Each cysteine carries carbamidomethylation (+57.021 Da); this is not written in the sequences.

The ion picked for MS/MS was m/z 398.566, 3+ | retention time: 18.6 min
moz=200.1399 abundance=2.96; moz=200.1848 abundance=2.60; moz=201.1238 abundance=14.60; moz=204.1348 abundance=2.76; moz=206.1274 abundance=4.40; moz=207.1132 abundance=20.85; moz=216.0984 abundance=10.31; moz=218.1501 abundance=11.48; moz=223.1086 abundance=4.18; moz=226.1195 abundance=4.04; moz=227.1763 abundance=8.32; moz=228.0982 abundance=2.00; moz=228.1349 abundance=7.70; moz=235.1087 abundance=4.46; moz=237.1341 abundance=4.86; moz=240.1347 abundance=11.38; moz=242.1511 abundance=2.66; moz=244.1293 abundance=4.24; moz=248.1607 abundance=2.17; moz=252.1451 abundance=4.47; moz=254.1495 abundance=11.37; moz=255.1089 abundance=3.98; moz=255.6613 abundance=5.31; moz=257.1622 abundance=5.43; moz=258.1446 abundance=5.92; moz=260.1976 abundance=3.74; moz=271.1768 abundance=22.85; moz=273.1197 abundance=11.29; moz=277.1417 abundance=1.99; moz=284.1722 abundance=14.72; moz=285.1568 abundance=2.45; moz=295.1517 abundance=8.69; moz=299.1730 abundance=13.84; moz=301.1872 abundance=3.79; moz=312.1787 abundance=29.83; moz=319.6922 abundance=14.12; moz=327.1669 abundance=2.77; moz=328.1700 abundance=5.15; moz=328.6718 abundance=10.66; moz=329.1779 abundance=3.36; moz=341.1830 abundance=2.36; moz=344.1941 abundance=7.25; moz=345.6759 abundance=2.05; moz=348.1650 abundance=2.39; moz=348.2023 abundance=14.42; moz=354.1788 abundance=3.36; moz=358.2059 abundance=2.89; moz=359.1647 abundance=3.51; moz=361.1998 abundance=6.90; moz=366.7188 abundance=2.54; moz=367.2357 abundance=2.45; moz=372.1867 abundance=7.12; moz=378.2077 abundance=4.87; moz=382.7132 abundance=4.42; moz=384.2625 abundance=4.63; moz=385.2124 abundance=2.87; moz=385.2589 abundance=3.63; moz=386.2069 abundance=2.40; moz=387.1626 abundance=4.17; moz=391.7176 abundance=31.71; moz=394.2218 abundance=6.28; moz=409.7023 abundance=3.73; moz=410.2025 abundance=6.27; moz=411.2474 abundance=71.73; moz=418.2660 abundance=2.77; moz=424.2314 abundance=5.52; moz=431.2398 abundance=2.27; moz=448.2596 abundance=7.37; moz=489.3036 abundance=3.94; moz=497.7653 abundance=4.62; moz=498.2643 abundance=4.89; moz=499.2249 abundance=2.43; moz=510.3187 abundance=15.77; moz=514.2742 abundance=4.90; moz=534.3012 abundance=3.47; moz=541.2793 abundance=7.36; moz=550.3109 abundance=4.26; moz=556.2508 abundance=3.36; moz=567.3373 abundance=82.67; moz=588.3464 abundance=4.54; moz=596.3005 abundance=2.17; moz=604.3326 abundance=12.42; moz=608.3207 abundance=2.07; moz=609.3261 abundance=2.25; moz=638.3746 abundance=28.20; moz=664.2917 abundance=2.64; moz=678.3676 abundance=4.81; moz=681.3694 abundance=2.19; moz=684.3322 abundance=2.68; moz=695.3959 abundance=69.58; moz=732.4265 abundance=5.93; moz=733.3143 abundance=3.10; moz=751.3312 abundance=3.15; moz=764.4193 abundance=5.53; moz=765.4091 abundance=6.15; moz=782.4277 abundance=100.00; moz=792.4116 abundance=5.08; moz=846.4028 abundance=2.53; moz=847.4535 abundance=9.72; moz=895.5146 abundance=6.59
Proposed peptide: GGALLSGAGVVHR (0.99)
Calculated mass: 1192.6677 Da
Backbone bonds with an ion: 8 of 12
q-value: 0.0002
Protein match: Uncharacterized protein LOC113519932 isoform X2 (LOC113519932, A0A6J1X4M9)
Location: 649-661
Fragment annotation: 201.1238 int(LS) | 206.1274 y3^2 | 216.0984 int(SGA) | 227.1763 int(LL) | 228.1349 int(AGV) | 237.1341 int(VH) | 240.1347 int(LSG-H2O) | 242.1511 int(GAL) | 255.6613 y4^2 | 258.1446 int(LSG) | 271.1768 a4 | 273.1197 int(SGAG) | 284.1722 y5^2 | 285.1568 int(GAGV) | 295.1517 y2-NH3 | 299.1730 b4 | 312.1787 y2 | 319.6922 y6^2 | 348.2023 y7^2 | 382.7132 y8-H2O^2 | 391.7176 y8^2 | 394.2218 y3-NH3 | 411.2474 y3 | 448.2596 y9^2 | 510.3187 y4 | 550.3109 y5-NH3 | 567.3373 y5 | 638.3746 y6 | 678.3676 y7-NH3 | 695.3959 y7 | 764.4193 y8-H2O | 765.4091 y8-NH3 | 782.4277 y8 | 895.5146 y9

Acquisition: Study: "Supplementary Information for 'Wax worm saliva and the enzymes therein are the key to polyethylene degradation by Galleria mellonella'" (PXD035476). Sample species: Galleria mellonella. Protease for the digest: trypsin. MS instrument: Q Exactive HF.